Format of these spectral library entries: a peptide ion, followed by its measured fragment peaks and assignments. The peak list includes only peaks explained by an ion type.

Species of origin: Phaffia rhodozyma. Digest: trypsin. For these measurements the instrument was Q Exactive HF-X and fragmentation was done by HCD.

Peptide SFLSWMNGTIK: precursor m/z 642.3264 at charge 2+
  120.0808 [25] (immonium F)
  129.1023 [3] (y1-H2O)
  130.0862 [2] (y1-NH3)
  147.1126 [6] (y1)
  159.0916 [7] (immonium W)
  173.1284 [5] (internal LS-CO)
  183.1128 [2] (internal LS-H2O)
  201.1232 [25] (internal LS)
  207.1126 [100] (a2)
  233.1645 [5] (internal FL-CO)
  235.1075 [63] (b2)
  246.1236 [2] (internal SW-CO)
  260.1966 [4] (y2)
  261.1591 [3] (internal FL)
  274.1182 [4] (internal SW)
  330.1806 [3] (b3-H2O)
  348.1912 [9] (b3)
  361.2441 [3] (y3)
  400.2557 [2] (y4-H2O)
  404.1592 [1] (internal MNGT)
  416.7040 [3] (y7-NH3 2+)
  417.2117 [4] (b4-H2O)
  418.2653 [7] (y4)
  425.2173 [1] (y7 2+)
  435.2228 [2] (b4)
  515.2833 [2] (y5-NH3)
  532.3085 [14] (y5)
  645.3389 [2] (y6-H2O)
  663.3487 [24] (y6)
  849.4276 [23] (y7)
  918.4481 [4] (y8-H2O)
  919.4402 [3] (y8-NH3)
  936.4600 [51] (y8)
  1031.5336 [4] (y9-H2O)
  1049.5438 [24] (y9)
How sure: very high

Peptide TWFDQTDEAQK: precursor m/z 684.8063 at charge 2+
  120.0808 [34] (immonium F)
  129.1023 [22] (y1-H2O)
  130.0864 [7] (y1-NH3)
  147.1126 [16] (y1)
  159.0916 [9] (immonium W)
  258.1448 [8] (y2-NH3)
  260.1391 [100] (a2)
  288.1339 [77] (b2)
  346.2077 [15] (y3)
  475.2514 [9] (y4)
  590.2778 [11] (y5)
  691.3242 [14] (y6)
  802.3574 [8] (y7-NH3)
  819.3807 [13] (y7)
  934.4102 [34] (y8)
  1081.4794 [69] (y9)
How sure: very high